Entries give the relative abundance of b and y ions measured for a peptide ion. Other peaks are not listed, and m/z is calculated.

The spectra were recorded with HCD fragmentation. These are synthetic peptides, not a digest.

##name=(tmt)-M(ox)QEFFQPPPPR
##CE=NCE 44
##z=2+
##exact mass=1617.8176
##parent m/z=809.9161
m/z|I|Ion
563.330|100.0|y5
466.277|47.2|y4
369.224|38.2|y3
175.119|31.5|y1
272.172|16.9|y2
781.375|16.9|b4
634.307|14.6|b3
985.525|13.5|y8
838.457|11.2|y7
691.389|9.0|y6
1242.627|7.9|y10
377.206|6.7|b1
928.444|6.7|b5
1114.568|6.7|y9
505.264|4.5|b2
1056.502|3.4|b6
END

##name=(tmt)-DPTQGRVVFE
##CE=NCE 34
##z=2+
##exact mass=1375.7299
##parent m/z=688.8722
m/z|I|Ion
1032.547|100.0|y9
345.197|89.0|b1
541.811|16.0|b8^2
615.346|16.0|b9^2
442.743|15.0|b6^2
295.129|13.0|y2
543.298|8.0|b3
148.060|7.0|y1
492.277|7.0|b7^2
671.356|6.0|b4
442.250|4.0|b2
834.447|4.0|y7
END

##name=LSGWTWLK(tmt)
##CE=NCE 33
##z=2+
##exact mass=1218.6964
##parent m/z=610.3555
m/z|I|Ion
489.360|100.0|y2
675.439|97.0|y3
376.276|93.0|y1
776.487|89.0|y4
201.123|9.0|b2
444.224|8.0|b4
1019.588|7.0|y6
545.272|5.0|b5
258.145|4.0|b3
731.351|3.0|b6
962.566|3.0|y5
1106.620|3.0|y7
388.747|2.0|y4^2
481.787|1.0|y5^2
END

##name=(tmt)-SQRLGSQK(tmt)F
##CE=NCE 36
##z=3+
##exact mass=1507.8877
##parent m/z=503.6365
m/z|I|Ion
795.456|100.0|y5
523.344|98.4|y2
317.202|43.8|b1
651.403|42.2|y3
738.435|40.6|y4
908.540|40.6|y6
445.261|37.5|b2
301.185|29.7|b3^2
166.086|26.6|y1
986.558|25.0|b7
493.783|21.9|b7^2
596.854|15.6|y8^2
429.753|10.9|b6^2
601.362|7.8|b3
END

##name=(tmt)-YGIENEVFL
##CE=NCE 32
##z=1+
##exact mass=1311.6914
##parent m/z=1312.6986
m/z|I|Ion
935.467|100.0|b6
1034.536|50.0|b7
692.382|42.0|b4
450.255|39.0|b2
563.339|38.0|b3
806.425|32.0|b5
393.234|27.0|b1
1181.604|19.0|b8
279.170|1.0|y2
END

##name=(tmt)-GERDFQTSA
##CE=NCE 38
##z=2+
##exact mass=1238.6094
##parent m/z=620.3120
m/z|I|Ion
344.185|100.0|b4^2
481.748|51.0|b6^2
575.788|45.0|b8^2
177.087|38.0|y2
532.272|36.0|b7^2
417.719|16.0|b5^2
687.362|14.0|b4
278.135|13.0|y3
416.234|13.0|b2
824.390|11.0|y7
962.489|10.0|b6
834.431|9.0|b5
572.335|4.0|b3
287.192|3.0|b1
953.432|3.0|y8
1063.537|3.0|b7
406.193|2.0|y4
END

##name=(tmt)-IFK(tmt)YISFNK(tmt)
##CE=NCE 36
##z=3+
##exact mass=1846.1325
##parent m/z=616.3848
m/z|I|Ion
724.419|100.0|y4
505.826|74.0|b4^2
752.950|71.0|y8^2
562.368|65.0|b5^2
376.276|58.0|y1
837.503|54.0|y5
424.294|41.0|b3^2
343.254|40.0|b1
490.323|40.0|b2
605.884|35.0|b6^2
679.416|35.0|y7^2
637.387|31.0|y3
1000.567|29.0|y6
736.439|16.0|b8^2
1010.644|7.0|b4
1123.728|7.0|b5
1210.760|6.0|b6
END

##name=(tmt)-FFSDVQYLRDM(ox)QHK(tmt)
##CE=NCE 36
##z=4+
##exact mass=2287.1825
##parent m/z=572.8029
m/z|I|Ion
726.366|100.0|b4
376.276|35.0|y1
668.356|22.0|y8^2
825.434|17.0|b5
513.335|16.0|y2
732.385|15.0|y9^2
257.171|14.0|y2^2
377.239|12.0|b1
524.307|11.0|b2
750.888|11.0|b10^2
611.339|9.0|b3
586.824|8.0|y7^2
953.493|8.0|b6
488.592|3.0|y9^3
824.406|3.0|b11^2
888.435|3.0|b12^2
521.615|2.0|y10^3
530.282|2.0|y6^2
693.374|2.0|b9^2
839.433|2.0|y11^2
1116.556|2.0|b7
394.718|1.0|y4^2
641.393|1.0|y3
END

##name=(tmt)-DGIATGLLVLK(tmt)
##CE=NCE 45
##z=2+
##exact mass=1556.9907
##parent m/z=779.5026
m/z|I|Ion
402.219|100.0|b2
376.276|90.0|y1
515.303|79.0|b3
744.409|69.0|b6
857.493|63.0|b7
345.197|62.0|b1
489.360|60.0|y2
586.340|56.0|b4
970.577|35.0|b8
588.428|26.0|y3
687.387|24.0|b5
701.512|17.0|y4
1069.646|13.0|b9
871.618|10.0|y6
972.665|7.0|y7
1043.703|6.0|y8
814.596|5.0|y5
1182.729|3.0|b10
1213.808|3.0|y10
END

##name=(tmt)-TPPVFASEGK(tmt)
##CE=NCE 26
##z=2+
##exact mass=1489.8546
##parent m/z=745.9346
m/z|I|Ion
580.829|100.0|y9^2
331.218|48.0|b1
1160.651|31.0|y9
433.297|7.0|y2
867.477|4.0|y6
649.372|3.0|y4
720.409|3.0|y5
1058.572|3.0|b8
624.392|2.0|b4
771.460|2.0|b5
842.497|2.0|b6
1063.599|2.0|y8
376.276|1.0|y1
END